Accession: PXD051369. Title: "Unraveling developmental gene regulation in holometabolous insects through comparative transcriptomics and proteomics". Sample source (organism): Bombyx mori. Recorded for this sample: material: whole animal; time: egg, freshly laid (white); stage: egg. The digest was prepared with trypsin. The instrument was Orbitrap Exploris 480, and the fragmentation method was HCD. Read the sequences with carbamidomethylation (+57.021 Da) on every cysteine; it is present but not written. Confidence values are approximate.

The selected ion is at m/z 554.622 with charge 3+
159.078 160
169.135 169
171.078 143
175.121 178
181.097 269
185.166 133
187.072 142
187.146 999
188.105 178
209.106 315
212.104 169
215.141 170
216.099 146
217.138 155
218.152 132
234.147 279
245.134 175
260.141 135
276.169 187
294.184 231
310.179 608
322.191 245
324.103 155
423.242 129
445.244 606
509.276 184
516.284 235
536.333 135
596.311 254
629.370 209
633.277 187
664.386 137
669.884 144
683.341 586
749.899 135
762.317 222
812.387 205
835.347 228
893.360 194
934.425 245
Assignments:
mz,ion
234.147,y2
445.244,y4
516.284,y5
629.370,y6
669.884,y13^2
749.899,y14^2
324.103,b2
934.425,b8
Possible identities:
- YCVRPNSGVLAPNSK (high, 99%)
Mods: only the fixed ones
Formula: C71H116N22O22S
Theoretical neutral mass: 1660.8355 Da
Explained intensity: 21%
Cleavages seen: 7 of 14
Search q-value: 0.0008
Residues whose order the peaks leave open: V3-G8, P12-N13, S14-K15